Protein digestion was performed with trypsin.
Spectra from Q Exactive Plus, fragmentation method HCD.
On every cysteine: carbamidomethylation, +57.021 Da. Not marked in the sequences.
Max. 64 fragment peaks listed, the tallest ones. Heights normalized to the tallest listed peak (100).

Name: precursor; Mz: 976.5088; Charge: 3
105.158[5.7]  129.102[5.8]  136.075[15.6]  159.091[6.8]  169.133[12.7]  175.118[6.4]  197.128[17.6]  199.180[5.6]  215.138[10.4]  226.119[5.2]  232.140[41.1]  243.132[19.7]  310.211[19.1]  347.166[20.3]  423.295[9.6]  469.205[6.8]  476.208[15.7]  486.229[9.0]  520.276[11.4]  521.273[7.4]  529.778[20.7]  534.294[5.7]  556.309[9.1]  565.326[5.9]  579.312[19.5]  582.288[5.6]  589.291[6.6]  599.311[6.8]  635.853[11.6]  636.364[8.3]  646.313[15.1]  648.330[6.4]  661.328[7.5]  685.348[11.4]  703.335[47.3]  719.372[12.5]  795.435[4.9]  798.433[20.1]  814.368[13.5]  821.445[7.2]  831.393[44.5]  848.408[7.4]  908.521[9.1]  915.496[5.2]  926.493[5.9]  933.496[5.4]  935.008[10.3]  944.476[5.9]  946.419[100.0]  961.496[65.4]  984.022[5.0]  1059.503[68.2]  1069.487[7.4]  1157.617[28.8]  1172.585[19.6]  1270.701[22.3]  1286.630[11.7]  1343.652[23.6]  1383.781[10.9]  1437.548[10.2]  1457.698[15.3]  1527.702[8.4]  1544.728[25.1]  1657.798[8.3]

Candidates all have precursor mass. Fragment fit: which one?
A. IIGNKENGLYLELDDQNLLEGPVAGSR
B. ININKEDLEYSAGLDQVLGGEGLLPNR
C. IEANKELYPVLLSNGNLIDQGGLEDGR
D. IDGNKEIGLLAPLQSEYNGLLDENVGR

C

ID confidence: very high, 99%
Assignments: immonium Y at 136.075, internal PV-CO at 169.133, y1+ at 175.118, internal PV at 197.128, a2+ at 215.138, y2+ at 232.140, b2+ at 243.132, internal PVL at 310.211, y3+ at 347.166, internal PVLL at 423.295, y4+ at 476.208, b9++ at 529.778, internal KELY at 534.294, b5+ at 556.309, b10++ at 579.312, y5+ at 589.291, b11++ at 635.853, y6+ at 646.313, b6+ at 685.348, y7+ at 703.335, b7+ at 798.433, y8-NH3+ at 814.368, b15++ at 821.445, y8+ at 831.393, b17-NH3++ at 926.493, a8+ at 933.496, b17++ at 935.008, b8-NH3+ at 944.476, y9+ at 946.419, b8+ at 961.496, y10+ at 1059.503, b10+ at 1157.617, y11+ at 1172.585, b11+ at 1270.701, y12+ at 1286.630, y13+ at 1343.652, b12+ at 1383.781, y14+ at 1457.698, y15-NH3+ at 1527.702, y15+ at 1544.728, y16+ at 1657.798